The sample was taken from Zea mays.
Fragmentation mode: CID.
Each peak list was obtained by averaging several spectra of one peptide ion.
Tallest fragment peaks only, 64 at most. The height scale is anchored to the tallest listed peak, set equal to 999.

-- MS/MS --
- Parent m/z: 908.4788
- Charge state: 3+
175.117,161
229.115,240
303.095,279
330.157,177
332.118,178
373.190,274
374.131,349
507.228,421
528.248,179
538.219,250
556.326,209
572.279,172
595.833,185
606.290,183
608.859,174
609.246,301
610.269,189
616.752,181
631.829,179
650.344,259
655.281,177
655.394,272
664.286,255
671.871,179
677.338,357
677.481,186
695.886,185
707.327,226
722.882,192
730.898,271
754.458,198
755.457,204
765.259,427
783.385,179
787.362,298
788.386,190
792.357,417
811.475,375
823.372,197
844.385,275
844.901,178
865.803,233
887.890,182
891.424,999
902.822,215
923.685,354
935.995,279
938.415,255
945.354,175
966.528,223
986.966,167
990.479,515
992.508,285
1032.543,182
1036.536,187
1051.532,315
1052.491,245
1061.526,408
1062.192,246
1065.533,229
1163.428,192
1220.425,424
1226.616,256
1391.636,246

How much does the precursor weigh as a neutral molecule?
From (m/z − 1.00728) × 3 we get 2722.415 Da.

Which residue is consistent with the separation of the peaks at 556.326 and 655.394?
A residue mass of 99.068, that of valine (V), matches the observed gap of 99.068.

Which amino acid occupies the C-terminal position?
R = arginine.

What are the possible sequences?
ILTLDVVGPGAPGAAGAMAAVVDAVTAC(cam)R [0.99]

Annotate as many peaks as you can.
y8: 891.424
y9: 990.479
y4: 507.228
y7: 792.357
y10: 1061.526
b8: 811.475
y6: 677.338
y17-17^2: 787.362
int MAAV: 373.190
b6: 655.394
y14: 1391.636
b5: 556.326
b7: 754.458
y5: 606.290
y6-18^2: 330.157
y1: 175.117

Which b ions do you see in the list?
b5, b6, b7 and b8.

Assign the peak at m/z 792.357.
At m/z 792.357: y7, corresponding to the last 7 residues (DAVTACR), charge 1+.

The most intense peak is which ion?
The peak at m/z 891.424 is the ion y8, which here means the last 8 residues (VDAVTACR), charge 1+.